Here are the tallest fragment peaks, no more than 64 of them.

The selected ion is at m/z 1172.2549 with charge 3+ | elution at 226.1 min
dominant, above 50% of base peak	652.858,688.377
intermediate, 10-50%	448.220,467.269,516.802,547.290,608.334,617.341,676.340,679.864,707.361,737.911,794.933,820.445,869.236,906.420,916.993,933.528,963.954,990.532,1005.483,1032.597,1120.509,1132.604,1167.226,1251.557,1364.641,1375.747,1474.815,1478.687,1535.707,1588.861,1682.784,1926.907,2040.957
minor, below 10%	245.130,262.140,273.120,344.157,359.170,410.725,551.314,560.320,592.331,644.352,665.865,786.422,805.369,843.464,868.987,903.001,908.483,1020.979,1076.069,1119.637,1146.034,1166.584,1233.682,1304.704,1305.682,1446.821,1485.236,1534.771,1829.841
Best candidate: RHQGIDILVSNAAVNPFFGNLMDVTEEVWDK, 99%
Elemental formula: C157H240N42O48S
Theoretical neutral mass: 3513.7351 Da
Explained intensity: 94%
Bonds covered: 25 of 30
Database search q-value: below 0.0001
Order not shown by the fragments: R1-I5, D30-K31
Fragment matches:
652.858	b12²⁺
688.377	b13²⁺
1926.907	y16
1588.861	b15
1535.707	y13
794.933	b15²⁺
1474.815	b14
963.954	y16²⁺
1032.597	b9
1251.557	y10
737.911	b14²⁺
1682.784	y14
448.220	y3
617.341	b11²⁺
2040.957	y17
906.420	y7
933.528	b8
1120.509	y9
1375.747	b13
608.334	b11-H2O²⁺
707.361	b6
820.445	b7
467.269	b8²⁺
1005.483	y8
676.340	y5
516.802	b9²⁺
1364.641	y11
1478.687	y12
1132.604	b21²⁺
916.993	b17²⁺
679.864	b13-NH3²⁺
990.532	b18²⁺
547.290	y4
908.483	b17-NH3²⁺
786.422	b15-NH3²⁺
1304.704	b12
410.725	b7²⁺
262.140	y2
1829.841	y15
1446.821	a14
1166.584	precursor-NH3³⁺
1020.979	y17²⁺
843.464	b16²⁺
805.369	y6
359.170	internal-NPF
1233.682	b11
551.314	b10-H2O²⁺
644.352	b12-NH3²⁺
560.320	b10²⁺
1119.637	b10
273.120	internal-SNA
245.130	internal-PF
344.157	internal-SNAA
592.331	b5
1076.069	b20²⁺

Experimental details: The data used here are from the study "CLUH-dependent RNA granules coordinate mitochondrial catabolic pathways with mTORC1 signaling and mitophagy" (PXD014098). Sample source (organism): Mus musculus. Sample details: material: primary hepatocytes; genotype: liver-specific Cluh knockout. The digestion used trypsin. Measured on Q Exactive (HCD).